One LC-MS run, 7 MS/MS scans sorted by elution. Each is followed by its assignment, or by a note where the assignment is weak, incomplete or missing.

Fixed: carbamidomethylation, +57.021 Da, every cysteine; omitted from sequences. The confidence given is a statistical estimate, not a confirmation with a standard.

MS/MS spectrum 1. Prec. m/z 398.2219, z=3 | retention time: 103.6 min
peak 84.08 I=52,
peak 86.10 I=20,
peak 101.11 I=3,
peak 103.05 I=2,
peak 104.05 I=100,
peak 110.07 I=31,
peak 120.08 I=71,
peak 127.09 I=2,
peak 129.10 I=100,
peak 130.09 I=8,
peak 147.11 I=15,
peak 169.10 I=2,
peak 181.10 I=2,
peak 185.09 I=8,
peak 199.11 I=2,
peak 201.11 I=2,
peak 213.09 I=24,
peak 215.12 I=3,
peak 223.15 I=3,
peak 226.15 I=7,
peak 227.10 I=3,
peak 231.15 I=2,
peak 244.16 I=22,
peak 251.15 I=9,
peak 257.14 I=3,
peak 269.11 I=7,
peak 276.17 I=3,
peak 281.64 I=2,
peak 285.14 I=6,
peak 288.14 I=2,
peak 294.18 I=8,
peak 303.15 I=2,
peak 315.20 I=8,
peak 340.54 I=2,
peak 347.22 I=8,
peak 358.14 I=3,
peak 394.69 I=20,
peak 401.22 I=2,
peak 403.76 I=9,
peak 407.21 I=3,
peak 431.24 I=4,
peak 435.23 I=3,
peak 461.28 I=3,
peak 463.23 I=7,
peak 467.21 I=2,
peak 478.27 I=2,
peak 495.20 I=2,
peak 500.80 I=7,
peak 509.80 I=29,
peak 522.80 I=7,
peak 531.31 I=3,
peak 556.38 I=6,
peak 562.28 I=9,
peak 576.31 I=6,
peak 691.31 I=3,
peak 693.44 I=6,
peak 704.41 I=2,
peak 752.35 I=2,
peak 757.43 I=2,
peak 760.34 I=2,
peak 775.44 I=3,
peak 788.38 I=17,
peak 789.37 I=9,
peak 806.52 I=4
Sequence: [Carbamyl]-MPDLHLKAPK
ID confidence: secure, 99%
Fragment annotation: 84.08 imm K-17, 86.10 imm L/I, 101.11 imm K, 104.05 imm M, 110.07 imm H, 129.10 y1-18, 130.09 y1-17, 147.11 y1, 226.15 y2-18, 244.16 y2, 315.20 y3, 347.22 y6(2+), 403.76 y7(2+), 461.28 y8(2+), 463.23 int. PDLH, 500.80 y9-18(2+), 509.80 y9(2+), 556.38 y5, 576.31 int. PDLHL, 693.44 y6, 704.41 int. PDLHLK, 806.52 y7

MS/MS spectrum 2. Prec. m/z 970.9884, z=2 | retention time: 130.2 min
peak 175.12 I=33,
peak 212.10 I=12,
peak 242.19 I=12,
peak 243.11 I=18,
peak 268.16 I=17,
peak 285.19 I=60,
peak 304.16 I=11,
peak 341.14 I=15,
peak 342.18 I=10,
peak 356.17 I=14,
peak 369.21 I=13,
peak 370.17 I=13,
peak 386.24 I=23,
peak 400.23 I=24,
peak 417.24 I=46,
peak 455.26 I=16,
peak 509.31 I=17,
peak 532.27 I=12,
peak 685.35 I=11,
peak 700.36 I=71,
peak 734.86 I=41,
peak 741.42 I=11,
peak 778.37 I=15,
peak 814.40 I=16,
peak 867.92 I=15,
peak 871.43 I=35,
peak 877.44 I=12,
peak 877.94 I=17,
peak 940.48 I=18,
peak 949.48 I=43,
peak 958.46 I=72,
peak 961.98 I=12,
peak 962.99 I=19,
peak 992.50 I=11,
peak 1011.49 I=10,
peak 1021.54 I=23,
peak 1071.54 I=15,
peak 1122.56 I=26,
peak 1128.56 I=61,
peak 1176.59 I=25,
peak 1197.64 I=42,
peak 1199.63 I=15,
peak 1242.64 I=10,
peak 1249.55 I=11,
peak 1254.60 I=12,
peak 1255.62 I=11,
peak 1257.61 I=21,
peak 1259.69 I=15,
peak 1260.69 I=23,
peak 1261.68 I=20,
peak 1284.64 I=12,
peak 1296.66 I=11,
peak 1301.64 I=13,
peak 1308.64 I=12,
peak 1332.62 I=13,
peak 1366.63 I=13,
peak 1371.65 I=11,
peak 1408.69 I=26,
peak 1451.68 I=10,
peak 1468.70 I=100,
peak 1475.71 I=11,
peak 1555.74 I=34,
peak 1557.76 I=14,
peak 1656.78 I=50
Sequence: [Carbamyl]-LKTSPNEGLSGNPADLER
ID confidence: secure, 99%
Fragment annotation: 175.12 y1, 212.10 int. PN, 268.16 b2-17, 285.19 b2, 304.16 y2, 341.14 int. PNE, 369.21 b3-17, 386.24 b3, 417.24 y3, 455.26 b4-18, 532.27 y4, 700.36 y6, 734.86 y14(2+), 778.37 y15(2+), 814.40 y7, 871.43 y8, 958.46 y9, 961.98 prec-18(2+), 1071.54 y10, 1128.56 y11, 1257.61 y12, 1371.65 y13, 1451.68 y14-17, 1468.70 y14, 1555.74 y15, 1656.78 y16

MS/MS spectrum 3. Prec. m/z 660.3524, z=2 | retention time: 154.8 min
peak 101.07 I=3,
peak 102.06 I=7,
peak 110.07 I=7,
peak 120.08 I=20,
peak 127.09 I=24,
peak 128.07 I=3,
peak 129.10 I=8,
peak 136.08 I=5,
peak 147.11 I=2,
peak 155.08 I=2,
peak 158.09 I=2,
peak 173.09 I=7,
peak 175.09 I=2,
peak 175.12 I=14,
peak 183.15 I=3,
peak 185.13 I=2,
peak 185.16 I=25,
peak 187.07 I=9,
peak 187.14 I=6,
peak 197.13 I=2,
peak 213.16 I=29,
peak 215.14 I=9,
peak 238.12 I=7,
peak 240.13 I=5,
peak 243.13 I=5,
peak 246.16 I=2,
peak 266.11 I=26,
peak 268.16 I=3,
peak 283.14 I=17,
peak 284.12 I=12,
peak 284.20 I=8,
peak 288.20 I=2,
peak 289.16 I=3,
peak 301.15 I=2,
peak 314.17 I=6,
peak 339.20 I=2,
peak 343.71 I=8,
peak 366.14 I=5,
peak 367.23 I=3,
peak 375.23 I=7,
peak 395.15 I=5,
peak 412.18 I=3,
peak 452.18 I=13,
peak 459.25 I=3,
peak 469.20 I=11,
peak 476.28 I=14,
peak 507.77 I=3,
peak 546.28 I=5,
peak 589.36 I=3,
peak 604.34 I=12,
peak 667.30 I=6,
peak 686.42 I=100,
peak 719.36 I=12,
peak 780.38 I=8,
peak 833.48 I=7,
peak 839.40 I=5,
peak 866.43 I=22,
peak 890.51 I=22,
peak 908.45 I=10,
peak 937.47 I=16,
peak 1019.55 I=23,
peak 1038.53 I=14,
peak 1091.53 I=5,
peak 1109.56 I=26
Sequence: [Carbamyl]-EKEGFPITSLR
ID confidence: secure, 99%
Fragment annotation: 102.06 imm E, 120.08 imm F, 158.09 y1-17, 175.12 y1, 187.07 int. EG, 187.14 int. IT-28, 197.13 int. IT-18, 215.14 int. IT, 283.14 b2-18, 284.12 b2-17, 288.20 y2, 301.15 b2, 343.71 y6(2+), 375.23 y3, 412.18 b3-18, 459.25 y4-17, 469.20 b4-18, 476.28 y4, 589.36 y5, 686.42 y6, 833.48 y7, 890.51 y8, 1019.55 y9

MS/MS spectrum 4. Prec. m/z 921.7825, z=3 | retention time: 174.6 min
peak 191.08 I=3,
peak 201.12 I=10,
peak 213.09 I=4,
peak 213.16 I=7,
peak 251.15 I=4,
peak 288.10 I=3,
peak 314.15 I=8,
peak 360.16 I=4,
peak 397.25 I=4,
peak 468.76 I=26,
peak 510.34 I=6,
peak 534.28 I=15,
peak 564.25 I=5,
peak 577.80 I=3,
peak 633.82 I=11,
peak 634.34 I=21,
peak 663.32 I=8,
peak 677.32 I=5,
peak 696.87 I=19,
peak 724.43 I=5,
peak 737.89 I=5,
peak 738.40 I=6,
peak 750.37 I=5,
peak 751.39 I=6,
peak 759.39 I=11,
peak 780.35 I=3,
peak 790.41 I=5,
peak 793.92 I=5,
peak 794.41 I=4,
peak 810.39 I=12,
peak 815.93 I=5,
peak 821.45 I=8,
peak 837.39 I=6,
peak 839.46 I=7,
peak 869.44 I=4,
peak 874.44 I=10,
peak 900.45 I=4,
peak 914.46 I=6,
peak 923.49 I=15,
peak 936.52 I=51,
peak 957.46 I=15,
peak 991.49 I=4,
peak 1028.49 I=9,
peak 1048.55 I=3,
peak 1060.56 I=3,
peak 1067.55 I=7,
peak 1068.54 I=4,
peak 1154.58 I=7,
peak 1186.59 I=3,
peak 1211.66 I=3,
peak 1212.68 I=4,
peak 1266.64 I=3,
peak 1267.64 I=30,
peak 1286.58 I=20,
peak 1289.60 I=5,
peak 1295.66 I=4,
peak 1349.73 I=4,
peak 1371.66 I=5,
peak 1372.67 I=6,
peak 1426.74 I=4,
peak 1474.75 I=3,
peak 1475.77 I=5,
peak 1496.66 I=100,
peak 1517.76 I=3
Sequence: MGKGDPN[Deamidated]KPRGKMSSYAFFVQTCR
ID confidence: uncertain, 60%
Could also be: MGKGDPNKPRGKMSSYAFFVQTCR at M+1 - outside chance, 30%
The 1 Da shift has two readings: isotope or deamidation.
Fragment annotation for the first candidate: 564.25 y4, 634.34 b12(2+), 663.32 y5, 810.39 y6, 957.46 y7, 1028.49 y8, 1267.64 b12, 1286.58 b23-17(2+), 1496.66 y12

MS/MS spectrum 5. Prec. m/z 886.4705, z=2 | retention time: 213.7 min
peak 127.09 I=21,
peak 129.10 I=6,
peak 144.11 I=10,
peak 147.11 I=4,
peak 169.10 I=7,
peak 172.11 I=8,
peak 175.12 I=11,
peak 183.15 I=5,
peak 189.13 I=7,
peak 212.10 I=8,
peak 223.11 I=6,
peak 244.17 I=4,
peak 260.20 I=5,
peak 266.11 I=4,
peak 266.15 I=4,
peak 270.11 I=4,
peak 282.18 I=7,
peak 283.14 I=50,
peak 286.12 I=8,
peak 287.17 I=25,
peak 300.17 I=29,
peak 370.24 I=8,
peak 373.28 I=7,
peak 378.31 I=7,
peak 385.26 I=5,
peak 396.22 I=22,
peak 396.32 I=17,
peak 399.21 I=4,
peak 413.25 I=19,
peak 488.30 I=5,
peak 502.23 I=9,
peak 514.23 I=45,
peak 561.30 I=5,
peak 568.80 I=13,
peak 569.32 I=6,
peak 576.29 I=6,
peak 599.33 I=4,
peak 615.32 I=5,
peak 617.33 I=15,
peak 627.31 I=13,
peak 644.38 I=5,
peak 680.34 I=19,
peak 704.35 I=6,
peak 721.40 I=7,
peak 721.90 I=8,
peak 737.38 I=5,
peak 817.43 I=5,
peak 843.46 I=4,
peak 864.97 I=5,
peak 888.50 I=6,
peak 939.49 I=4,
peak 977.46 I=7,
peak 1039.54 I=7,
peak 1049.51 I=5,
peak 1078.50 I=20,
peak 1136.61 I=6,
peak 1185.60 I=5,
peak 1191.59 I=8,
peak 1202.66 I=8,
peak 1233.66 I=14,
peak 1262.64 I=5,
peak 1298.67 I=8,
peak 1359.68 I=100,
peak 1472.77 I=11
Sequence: [Carbamyl]-KQIPAITCIQSQWR
ID confidence: secure, 99%
Fragment annotation: 144.11 a1, 169.10 int. PA, 172.11 b1, 175.12 y1, 282.18 int. IPA, 283.14 b2-17, 300.17 b2, 385.26 a3, 396.22 b3-17, 413.25 b3, 576.29 y4, 680.34 y11(2+), 704.35 y5, 817.43 y6, 977.46 y7, 1078.50 y8, 1191.59 y9, 1262.64 y10, 1359.68 y11, 1472.77 y12

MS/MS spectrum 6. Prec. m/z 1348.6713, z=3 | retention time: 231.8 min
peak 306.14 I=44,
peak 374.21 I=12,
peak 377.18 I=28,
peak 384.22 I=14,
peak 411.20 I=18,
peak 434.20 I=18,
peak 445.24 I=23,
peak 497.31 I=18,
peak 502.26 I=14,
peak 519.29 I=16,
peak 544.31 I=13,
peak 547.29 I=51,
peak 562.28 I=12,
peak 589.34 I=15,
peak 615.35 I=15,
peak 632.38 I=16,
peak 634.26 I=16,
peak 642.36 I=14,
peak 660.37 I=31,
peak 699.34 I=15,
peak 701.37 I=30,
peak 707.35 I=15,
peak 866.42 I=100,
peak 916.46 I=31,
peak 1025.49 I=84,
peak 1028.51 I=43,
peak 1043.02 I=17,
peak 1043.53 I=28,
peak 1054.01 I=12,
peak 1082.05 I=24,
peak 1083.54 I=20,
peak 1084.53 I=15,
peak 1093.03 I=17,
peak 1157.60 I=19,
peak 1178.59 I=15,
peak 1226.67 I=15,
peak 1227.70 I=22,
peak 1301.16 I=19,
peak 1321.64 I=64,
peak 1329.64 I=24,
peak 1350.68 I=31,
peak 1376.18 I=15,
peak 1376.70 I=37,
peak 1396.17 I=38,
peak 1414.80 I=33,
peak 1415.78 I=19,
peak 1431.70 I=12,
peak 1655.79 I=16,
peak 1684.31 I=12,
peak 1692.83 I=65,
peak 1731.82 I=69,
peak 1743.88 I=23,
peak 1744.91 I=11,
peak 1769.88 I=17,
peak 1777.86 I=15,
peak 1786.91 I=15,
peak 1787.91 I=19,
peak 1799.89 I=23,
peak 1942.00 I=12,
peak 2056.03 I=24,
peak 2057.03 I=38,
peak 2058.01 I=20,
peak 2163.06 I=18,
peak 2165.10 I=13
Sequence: AYAALGLPYMNQPQTQLQPQVPGQQPAQPQTHQQMR
ID confidence: probable, 90%
Fragment annotation: 306.14 b3, 374.21 int. LPY, 377.18 b4, 411.20 int. PGQQ, 519.29 a6, 547.29 b6, 562.28 y4, 632.38 a7, 634.26 int. PYMNQ, 642.36 b7-18, 660.37 b7, 699.34 y5, 866.42 y15(2+), 1025.49 y8, 1028.51 y18(2+), 1083.54 y19-18(2+), 1321.64 y11, 1376.18 y24(2+), 1431.70 y12-18, 1684.31 y29-17(2+), 1692.83 y29(2+), 1731.82 y15, 1777.86 y31(2+), 2056.03 y18, 2057.03 y18 M+1

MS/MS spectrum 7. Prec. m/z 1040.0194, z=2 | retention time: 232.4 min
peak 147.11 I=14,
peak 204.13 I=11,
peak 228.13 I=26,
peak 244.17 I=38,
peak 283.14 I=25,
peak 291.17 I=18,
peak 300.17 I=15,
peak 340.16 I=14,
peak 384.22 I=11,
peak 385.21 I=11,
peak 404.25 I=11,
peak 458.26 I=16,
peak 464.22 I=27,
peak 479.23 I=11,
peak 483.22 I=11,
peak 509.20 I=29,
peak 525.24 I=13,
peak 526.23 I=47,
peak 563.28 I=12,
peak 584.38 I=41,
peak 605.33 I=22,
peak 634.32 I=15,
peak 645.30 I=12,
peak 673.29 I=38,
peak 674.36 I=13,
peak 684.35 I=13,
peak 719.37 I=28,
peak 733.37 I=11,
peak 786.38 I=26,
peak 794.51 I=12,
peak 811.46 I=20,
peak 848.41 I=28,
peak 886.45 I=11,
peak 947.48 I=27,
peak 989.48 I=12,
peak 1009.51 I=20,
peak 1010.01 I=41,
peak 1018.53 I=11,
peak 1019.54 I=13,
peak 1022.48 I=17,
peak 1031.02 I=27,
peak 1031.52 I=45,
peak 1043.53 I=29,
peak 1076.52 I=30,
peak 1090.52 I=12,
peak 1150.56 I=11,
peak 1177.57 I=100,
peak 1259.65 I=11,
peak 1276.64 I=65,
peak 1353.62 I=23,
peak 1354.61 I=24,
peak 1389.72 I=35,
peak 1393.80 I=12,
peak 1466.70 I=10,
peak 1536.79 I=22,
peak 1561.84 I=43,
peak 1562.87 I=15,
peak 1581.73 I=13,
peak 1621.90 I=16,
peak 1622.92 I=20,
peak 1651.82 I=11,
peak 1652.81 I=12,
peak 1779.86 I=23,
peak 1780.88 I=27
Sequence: [Carbamyl]-QKGADFLVTEVENGGSLGSK
ID confidence: uncertain, 60%
Could also be: QK[Carbamyl]GADFLVTEVENGGSLGSK - uncertain, 40%
The peaks do not settle the modification site.
Fragment annotation for the first candidate: 147.11 y1, 283.14 b2-17, 291.17 y3, 300.17 b2, 340.16 b3-17, 404.25 y4, 525.24 b5-18, 526.23 b5-17, 605.33 y7, 673.29 b6-17, 719.37 y8, 786.38 b7-17, 848.41 y9, 947.48 y10, 1031.02 prec-18(2+), 1031.52 prec-17(2+), 1076.52 y11, 1177.57 y12, 1276.64 y13, 1389.72 y14, 1536.79 y15, 1651.82 y16, 1652.81 y16 M+1, 1779.86 y18

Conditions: Species: Homo sapiens. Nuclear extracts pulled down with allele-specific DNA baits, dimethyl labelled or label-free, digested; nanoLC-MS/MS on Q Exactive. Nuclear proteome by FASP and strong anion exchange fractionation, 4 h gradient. Conditions of this sample: strain: LoVo. Digestion enzyme: trypsin. Fragmentation: HCD.